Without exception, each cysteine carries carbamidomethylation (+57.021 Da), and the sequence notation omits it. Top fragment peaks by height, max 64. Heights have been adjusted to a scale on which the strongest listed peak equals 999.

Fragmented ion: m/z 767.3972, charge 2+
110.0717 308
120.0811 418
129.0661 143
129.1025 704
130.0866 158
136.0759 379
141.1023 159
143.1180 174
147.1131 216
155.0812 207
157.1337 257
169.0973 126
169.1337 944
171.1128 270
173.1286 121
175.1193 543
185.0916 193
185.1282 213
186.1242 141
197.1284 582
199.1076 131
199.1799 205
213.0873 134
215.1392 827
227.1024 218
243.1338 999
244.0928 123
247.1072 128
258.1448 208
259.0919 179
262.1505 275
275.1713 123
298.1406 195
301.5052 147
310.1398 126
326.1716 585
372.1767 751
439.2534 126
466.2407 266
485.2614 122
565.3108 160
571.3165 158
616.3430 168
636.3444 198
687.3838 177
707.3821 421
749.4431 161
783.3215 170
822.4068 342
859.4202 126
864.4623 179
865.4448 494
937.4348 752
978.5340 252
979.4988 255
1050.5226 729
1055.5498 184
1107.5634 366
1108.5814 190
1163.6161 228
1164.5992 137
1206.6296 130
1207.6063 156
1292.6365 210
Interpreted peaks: 147.1131: y1 +K, 275.1713: y2 +Q, 865.4448: y7, 978.5340: y8 +L, 1107.5634: y9 +E, 1206.6296: y10 +V, 129.1025: y1-18, 130.0866: y1-17, 258.1448: y2-17, 213.0873: b2-18, 310.1398: b3-18, 120.0811: imm. F
Hits:
1. ETPVELSFDQIQK | 0.90
Formula: C68H108N16O24 | Precursor error: +5.0 ppm | Intensity explained: 18% | Cleavages seen: 6 of 12 | Protein match: Transcription termination/antitermination protein NusG (nusG, A0ABY6IDK1) | Protein positions: 278-290 | Organism: Streptomyces peucetius | Neutral mass: 1532.780 Da | Order not fixed by the main ion series: E1-P3, S7-I11

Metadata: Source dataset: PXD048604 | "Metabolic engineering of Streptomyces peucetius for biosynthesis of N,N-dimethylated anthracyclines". Sample: Streptomyces peucetius subsp. caesius. The enzyme used for digestion was trypsin. Measured on Q Exactive HF (HCD).